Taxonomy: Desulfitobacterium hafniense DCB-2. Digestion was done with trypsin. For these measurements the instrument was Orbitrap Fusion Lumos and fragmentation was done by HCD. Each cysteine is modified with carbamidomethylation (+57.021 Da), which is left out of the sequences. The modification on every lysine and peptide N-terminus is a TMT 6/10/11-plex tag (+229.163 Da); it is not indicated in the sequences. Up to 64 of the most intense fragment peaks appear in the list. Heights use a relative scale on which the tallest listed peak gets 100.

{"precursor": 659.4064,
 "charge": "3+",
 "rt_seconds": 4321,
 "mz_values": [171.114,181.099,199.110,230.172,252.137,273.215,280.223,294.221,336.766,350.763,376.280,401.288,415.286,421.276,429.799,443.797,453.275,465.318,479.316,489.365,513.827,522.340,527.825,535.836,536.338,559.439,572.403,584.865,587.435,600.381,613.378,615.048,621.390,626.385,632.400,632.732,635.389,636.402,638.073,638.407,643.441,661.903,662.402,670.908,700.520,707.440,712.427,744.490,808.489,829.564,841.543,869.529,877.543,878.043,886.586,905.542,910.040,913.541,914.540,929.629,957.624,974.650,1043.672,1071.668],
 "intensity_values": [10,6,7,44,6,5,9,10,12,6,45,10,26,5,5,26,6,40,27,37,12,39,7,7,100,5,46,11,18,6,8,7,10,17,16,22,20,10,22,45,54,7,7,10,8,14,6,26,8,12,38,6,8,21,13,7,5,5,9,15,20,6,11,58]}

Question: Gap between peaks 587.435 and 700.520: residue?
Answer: Gap 113.085: leucine or isoleucine (L/I), residue mass 113.084.

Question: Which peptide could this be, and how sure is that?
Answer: KIEGANPTAM(+15.99)LK - confident, 99%

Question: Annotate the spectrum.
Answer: internal-PT-CO at 171.114, internal-PT-H2O at 181.099, internal-PT at 199.110, intact tag at 230.172, b1^2 at 294.221, b2^2 at 350.763, y1 at 376.280, b3^2 at 415.286, y6-CH4SO^2 at 421.276, b4^2 at 443.797, y6^2 at 453.275, b5^2 at 479.316, y2 at 489.365, b6-NH3^2 at 527.825, b6^2 at 536.338, a1 at 559.439, y3-CH4SO at 572.403, b7^2 at 584.865, b1 at 587.435, b8-H2O^2 at 626.385, b8^2 at 635.389, y3 at 636.402, precursor-CH4SO^3 at 638.073, precursor-CH4SO^3 iso1 at 638.407, y4-CH4SO at 643.441, b9-H2O^2 at 661.903, b9-H2O^2 iso1 at 662.402, b9^2 at 670.908, b2 at 700.520, y4 at 707.440, y5-CH4SO at 744.490, y5 at 808.489, b3 at 829.564, y6-CH4SO at 841.543, b4 at 886.586, y6 at 905.542, a5 at 929.629, b5 at 957.624, a6 at 1043.672, b6 at 1071.668